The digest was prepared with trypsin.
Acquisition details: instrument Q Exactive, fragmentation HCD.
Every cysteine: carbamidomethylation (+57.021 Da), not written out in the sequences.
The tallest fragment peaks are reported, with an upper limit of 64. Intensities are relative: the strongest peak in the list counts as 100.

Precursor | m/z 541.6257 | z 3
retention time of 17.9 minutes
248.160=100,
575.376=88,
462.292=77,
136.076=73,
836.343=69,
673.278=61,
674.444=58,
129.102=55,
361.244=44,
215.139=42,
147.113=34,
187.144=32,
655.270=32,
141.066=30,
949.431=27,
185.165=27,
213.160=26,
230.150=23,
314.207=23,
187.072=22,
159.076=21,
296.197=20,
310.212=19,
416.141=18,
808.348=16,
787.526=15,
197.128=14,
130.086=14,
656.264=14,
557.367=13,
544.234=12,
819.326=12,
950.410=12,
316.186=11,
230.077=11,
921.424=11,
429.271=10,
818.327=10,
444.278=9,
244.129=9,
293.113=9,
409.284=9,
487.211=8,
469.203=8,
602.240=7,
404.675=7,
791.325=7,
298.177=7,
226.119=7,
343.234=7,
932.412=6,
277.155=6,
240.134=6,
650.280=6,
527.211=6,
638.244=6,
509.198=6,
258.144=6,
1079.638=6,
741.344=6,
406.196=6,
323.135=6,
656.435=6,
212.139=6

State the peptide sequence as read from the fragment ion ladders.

With m/z 541.6257 and charge 3+, the precursor has a neutral mass of 1621.855 Da.

y series, reading in from the C-terminus, initial value water plus a proton (19.018):
y1 147.113: +128.095 = K
y2 248.160: +101.047 = T
y3 361.244: +113.084 = L/I
y4 462.292: +101.048 = T
y5 575.376: +113.084 = L/I
y6 674.444: +99.068 = V
y7 787.526: +113.082 = L/I
y9 1079.638: +292.112 = a mass that would fit E + Y
From the last y ion to the intact peptide (MH+): 543.22 = a gap, left open

b series, N-terminal end first, starting from the mass of a proton (1.007):
b? 187.072: +186.065 = a mass that would fit W, or A + D, or E + G
b? 416.141: +229.069 = a mass that would fit D + N
b? 544.234: +128.093 = K
b? 673.278: +129.044 = E
b? 836.343: +163.065 = Y
b? 949.431: +113.088 = L/I

Reading, N- to C-terminus: (186.065 Da)(229.069 Da)KEYLVLTLTK (unresolved stretches are given as masses). Mass does not tell L from I, so L stands for either.

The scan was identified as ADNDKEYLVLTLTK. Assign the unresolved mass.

The gap of 186.065 is AD, calculated 186.064.
The gap of 229.069 is ND, calculated 229.070.
The peptide's calculated mass is 1621.856 Da.

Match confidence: high, 99%
Labelled peaks: y1-H2O (129.102); y1-NH3 (130.086); Imm-Y (136.076); y1 (147.113); a2 (159.076); internal-LV-CO (185.165); b2 (187.072); internal-LT-CO (187.144); internal-LT-H2O (197.128); internal-LV (213.160); internal-LT (215.139); internal-DN (230.077); y2-H2O (230.150); internal-KE-H2O (240.134); internal-DK (244.129); y2 (248.160); internal-KE (258.144); internal-YL (277.155); internal-EY (293.113); internal-VLT-H2O (296.197); internal-TLT-H2O (298.177); internal-VLT (314.207); internal-TLT (316.186); y3-H2O (343.234); y3 (361.244); internal-EYL (406.196); b4 (416.141); internal-LTLT (429.271); y4-H2O (444.278); y4 (462.292); internal-NDKE (487.211); b5-NH3 (527.211); b5 (544.234); y5-H2O (557.367); y5 (575.376); b6-H2O (655.270); y6-H2O (656.435); b6 (673.278); y6 (674.444); y7 (787.526); a7 (808.348); b7-H2O (818.327); b7 (836.343); a8 (921.424); b8 (949.431); y9 (1079.638)